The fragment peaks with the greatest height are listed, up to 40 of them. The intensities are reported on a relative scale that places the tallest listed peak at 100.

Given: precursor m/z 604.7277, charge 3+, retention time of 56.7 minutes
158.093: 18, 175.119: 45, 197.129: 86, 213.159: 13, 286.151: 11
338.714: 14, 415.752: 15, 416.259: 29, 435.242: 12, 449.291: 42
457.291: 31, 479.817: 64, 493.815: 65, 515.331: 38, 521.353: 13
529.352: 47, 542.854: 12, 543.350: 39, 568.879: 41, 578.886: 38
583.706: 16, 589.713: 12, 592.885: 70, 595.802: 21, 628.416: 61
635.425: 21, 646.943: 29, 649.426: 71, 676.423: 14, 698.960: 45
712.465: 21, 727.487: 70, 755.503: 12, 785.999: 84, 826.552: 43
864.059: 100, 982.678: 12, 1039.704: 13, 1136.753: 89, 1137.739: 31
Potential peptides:
1. (+28.03)-GK(+28.03)FMK(+28.03)PGK(+28.03)VVLVLAGR, probability 90%
PTMs: dimethylation on the N-terminus, dimethylation on K2, dimethylation on K5 and dimethylation on K8; Molecular formula: C87H154N22O17S; Explained intensity: 71%; Protein's organism: Mus musculus; Precursor neutral mass: 1811.161 Da; Residues whose order the peaks leave open: A14-G15
Fragment matches: 864.059: y15^2 | 1136.753: y11 | 785.999: y14^2 | 649.426: b11^2 | 727.487: y7 | 592.885: b10^2 | 493.815: b8^2 | 628.416: y6 | 175.119: y1 | 698.960: b12^2 | 826.552: y8 | 568.879: y11^2 | 543.350: b9^2 | 515.331: y5 | 646.943: y12^2 | 416.259: y4 | 712.465: y13^2 | 158.093: y1-17 | 415.752: b7^2 | 338.714: b5^2 | 676.423: b5 | 213.159: internal-VL | 1039.704: y10 | 982.678: y9 | 755.503: b13^2 | 435.242: internal-K(+28.03)FM | 286.151: y3-17

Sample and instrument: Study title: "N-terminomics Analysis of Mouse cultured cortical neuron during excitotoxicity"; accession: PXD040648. This one is from Mus musculus. Conditions of this sample: strain: C57BL/6; material: primary cortical neurons (embryonic, 7 days in vitro); medium: neurobasal medium with B27; extract: N-terminal peptide enrichment (TAILS); fraction: fraction 2. Protein digestion was performed with trypsin. The fragmentation method was HCD, and the measurements were made on LTQ Orbitrap.